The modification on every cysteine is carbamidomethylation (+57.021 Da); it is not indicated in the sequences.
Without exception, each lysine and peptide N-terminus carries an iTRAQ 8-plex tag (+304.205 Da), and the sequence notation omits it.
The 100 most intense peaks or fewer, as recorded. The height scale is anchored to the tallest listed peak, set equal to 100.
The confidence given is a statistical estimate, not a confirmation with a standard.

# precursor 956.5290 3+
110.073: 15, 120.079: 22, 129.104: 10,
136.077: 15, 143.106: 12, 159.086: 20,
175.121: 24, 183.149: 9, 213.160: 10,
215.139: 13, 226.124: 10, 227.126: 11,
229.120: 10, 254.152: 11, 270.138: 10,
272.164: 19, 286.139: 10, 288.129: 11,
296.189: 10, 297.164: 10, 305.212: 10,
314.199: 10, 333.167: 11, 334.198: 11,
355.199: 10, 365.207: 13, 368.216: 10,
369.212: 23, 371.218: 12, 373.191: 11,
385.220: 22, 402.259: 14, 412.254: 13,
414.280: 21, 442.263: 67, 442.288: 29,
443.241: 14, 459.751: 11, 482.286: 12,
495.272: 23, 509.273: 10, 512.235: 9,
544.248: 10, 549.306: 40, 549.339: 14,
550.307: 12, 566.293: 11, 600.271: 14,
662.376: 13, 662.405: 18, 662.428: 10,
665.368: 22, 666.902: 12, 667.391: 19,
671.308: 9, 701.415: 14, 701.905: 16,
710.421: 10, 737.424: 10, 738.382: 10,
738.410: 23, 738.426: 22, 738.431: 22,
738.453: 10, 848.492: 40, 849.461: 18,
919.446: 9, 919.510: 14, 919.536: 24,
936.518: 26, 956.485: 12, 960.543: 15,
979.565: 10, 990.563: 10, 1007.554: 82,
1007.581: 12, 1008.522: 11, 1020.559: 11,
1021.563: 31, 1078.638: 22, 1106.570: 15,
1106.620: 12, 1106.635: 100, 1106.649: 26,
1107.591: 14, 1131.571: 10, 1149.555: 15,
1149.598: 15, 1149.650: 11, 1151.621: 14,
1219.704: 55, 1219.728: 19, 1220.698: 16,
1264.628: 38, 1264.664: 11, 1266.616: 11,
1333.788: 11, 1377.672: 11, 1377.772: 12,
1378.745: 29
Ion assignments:
175.121 y1
549.306 y4
662.405 y5
848.492 y6
919.510 y7
1020.559 y8
1149.598 y9
1264.628 y10
442.263 b1
667.391 b3
334.198 b3²⁺
738.426 b4
936.518 b6
1007.554 b7
1106.620 b8
1219.704 b9
666.902 b10²⁺
710.421 b11²⁺
385.220 y3-NH3
1131.571 y9-H2O
566.293 y9-H2O²⁺
1008.522 y18-NH3²⁺
459.751 b6-H2O²⁺
495.272 b7-H2O²⁺
701.415 b11-H2O²⁺
701.905 b11-NH3²⁺
737.424 b12-NH3²⁺
1151.621 b19-NH3²⁺
414.280 a1
979.565 a7
369.212 internal-PTAV
110.073 imm(H)
305.212 whole tag
550.307 y4 iso1
1220.698 b9 iso1
Leading candidate: HPQAPTAVLLSALDETAWLFNLR (99%)
Molecular formula: C125[13C]7H207N34[15N]O36; Precursor error: +0.1 ppm; Cleavages seen: 17 of 22; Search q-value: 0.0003; Organism: Felis catus; Precursor neutral mass: 2866.565 Da; Stretches of unproven order: P2-Q3, P5-T6, A12-L13, F20-L22

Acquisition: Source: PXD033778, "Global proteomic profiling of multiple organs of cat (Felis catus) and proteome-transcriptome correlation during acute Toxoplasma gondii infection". The sample was obtained from Felis catus. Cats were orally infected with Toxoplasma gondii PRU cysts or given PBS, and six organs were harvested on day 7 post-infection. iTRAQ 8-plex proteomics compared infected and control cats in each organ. Sample conditions: time: 7 days post-infection. Cleaved with trypsin. Note that the instrument was TripleTOF 5600.